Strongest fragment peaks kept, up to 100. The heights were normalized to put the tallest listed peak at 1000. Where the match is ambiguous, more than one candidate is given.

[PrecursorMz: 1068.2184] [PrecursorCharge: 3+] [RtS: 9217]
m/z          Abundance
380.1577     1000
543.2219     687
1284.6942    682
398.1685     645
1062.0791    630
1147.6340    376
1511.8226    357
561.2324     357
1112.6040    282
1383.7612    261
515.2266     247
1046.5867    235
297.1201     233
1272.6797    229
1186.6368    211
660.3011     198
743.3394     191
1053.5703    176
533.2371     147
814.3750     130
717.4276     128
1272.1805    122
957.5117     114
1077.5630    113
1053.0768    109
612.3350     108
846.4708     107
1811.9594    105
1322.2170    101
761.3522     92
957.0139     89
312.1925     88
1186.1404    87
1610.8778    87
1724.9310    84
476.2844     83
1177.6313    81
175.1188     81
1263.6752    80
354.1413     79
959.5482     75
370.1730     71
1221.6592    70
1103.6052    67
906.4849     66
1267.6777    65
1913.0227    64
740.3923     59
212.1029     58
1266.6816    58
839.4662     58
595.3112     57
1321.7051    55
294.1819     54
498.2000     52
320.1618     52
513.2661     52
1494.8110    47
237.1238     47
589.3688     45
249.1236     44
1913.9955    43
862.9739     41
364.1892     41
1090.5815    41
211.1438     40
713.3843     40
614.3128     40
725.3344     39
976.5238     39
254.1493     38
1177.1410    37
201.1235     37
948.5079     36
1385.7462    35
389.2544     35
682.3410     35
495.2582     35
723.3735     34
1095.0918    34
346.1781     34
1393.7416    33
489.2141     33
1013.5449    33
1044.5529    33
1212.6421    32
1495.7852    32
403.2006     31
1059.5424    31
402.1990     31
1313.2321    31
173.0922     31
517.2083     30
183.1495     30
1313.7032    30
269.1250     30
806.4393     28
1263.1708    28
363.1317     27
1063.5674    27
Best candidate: [Gln->pyro-Glu]-QGQTYVTAFTPLTSNVQVHTSLEQLSTIR - 99%
Modifications: cyclisation to pyroglutamate on the N-terminus
Formula: C141H224N38O47
Monoisotopic mass: 3201.6306 Da
Precursor error: +0.9 ppm
Share of listed intensity explained: 86%
Bond coverage: 25 of 28
Organism: Caenorhabditis elegans
Measured neutral mass: 3201.633 Da
Explained peaks:
b4-H2O+	380.16
b5-H2O+	543.22
y11+	1284.69
b4+	398.17
y19++	1062.08
y10+	1147.63
y13+	1511.82
b5+	561.23
y20++	1112.60
y12+	1383.76
y9+	1046.59
b3+	297.12
y23++ isotope	1272.68
y21++ isotope	1186.64
b6+	660.30
b7-H2O+	743.34
y19-NH3++	1053.57
a5+	533.24
b8-H2O+	814.38
y6+	717.43
y23++	1272.18
y17++ isotope	957.51
y19-H2O++	1053.08
int(PLTSNV)	612.34
y7+	846.47
y16+	1811.96
y24++ isotope	1322.22
b7+	761.35
y17++	957.01
int(TPL)	312.19
y21++	1186.14
y14+	1610.88
y15+	1724.93
y4+	476.28
y21-NH3++	1177.63
y1+	175.12
y23-NH3++	1263.68
y8+	959.55
a4+	370.17
y22++	1221.66
y20-H2O++	1103.61
y16++	906.48
y11-NH3+	1267.68
y17+	1913.02
y11-H2O+	1266.68
y24++	1321.71
int(TPL-H2O)	294.18
int(TAF)	320.16
int(PLTSN)	513.27
y13-NH3+	1494.81
y5+	589.37
int(FT)	249.12
y15++	862.97
int(TYV)	364.19
int(PL)	211.14
y21-H2O++	1177.14
int(VT)	201.12
y17-NH3++	948.51
y3+	389.25
int(FTP)	346.18
y18++	1013.54
y22-H2O++	1212.64
int(TSNV)	402.20
int(TA)	173.09
int(PL-CO)	183.15
a3+	269.13
y23-H2O++	1263.17

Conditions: The sample derives from Caenorhabditis elegans. Experimental condition: material: whole body; genotype: wild type; treatment: Pseudomonas lurida MYb11; time: 12 h post L4 (young adult); medium: peptone-free medium plates. Protein digestion was performed with trypsin. These are HCD spectra acquired on Orbitrap Fusion Lumos.